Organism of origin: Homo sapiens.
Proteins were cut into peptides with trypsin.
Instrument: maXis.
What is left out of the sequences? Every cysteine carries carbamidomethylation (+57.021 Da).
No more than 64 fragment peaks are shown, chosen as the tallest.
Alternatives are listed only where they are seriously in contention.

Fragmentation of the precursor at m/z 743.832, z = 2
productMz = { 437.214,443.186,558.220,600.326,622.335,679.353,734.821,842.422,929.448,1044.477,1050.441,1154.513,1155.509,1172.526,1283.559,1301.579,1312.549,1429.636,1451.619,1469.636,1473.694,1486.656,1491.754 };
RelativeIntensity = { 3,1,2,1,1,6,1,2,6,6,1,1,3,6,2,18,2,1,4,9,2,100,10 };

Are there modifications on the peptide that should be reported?
No reportable modification.

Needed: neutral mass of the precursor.
Multiplying (m/z − 1.00728) by 2 gives a neutral mass of 1485.649 Da.

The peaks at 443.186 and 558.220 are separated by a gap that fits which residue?
They sit 115.034 apart, and that matches aspartate (D) (residue mass 115.027).

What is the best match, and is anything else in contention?
GQEQDSYGGKFDR, 99%

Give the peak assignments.
  437.214 y3 +FDR
  622.335 y5 +GK
  679.353 y6 +G
  842.422 y7 +Y
  929.448 y8 +S
  1044.477 y9 +D
  1172.526 y10 +Q
  1301.579 y11 +E
  1429.636 y12 +Q
  443.186 b4
  558.220 b5 +D
  1050.441 b10
  1312.549 b12 +FD
  1154.513 y10-H2O
  1155.509 y10-NH3
  1283.559 y11-H2O
  734.821 p-H2O++
  1486.656 p

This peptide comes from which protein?
Serum amyloid P-component (APCS, P02743), residues 153 to 165.

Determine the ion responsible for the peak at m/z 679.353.
The ion at m/z 679.353 is y6, corresponding to the last 6 residues (GGKFDR), charge 1+.